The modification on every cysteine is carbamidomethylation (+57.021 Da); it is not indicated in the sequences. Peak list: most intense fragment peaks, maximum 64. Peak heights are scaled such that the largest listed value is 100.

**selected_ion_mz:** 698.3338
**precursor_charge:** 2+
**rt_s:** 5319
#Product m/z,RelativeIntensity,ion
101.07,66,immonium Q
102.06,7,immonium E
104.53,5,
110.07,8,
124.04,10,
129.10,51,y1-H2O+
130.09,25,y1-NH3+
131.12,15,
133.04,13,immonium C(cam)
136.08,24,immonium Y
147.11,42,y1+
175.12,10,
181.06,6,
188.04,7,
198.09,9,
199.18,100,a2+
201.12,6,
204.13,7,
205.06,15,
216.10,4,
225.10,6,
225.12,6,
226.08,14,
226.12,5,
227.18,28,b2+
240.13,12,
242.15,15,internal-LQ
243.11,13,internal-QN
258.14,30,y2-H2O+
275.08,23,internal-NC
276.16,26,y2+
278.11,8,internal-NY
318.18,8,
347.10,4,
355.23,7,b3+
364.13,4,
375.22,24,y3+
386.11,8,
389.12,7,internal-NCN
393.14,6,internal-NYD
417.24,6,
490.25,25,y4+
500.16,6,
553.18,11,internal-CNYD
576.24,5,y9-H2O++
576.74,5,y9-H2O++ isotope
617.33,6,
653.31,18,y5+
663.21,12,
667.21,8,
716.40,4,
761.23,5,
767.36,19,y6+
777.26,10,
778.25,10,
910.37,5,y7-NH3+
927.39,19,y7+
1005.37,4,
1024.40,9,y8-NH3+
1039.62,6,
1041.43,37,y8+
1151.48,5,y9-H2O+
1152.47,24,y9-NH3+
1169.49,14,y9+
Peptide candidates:
#1 LLQNCNYDVEK, probability 99%
Molecular formula: C59H94N16O21S; Monoisotopic mass: 1394.6500 Da; Mass error: +2.2 ppm; Neutral mass: 1394.653 Da

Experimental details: The sample was prepared from Bordetella bronchiseptica. The sample: material: cells; medium: Stainer-Scholte medium. The protein sample was treated with trypsin for digestion. The instrument in this experiment was Q Exactive.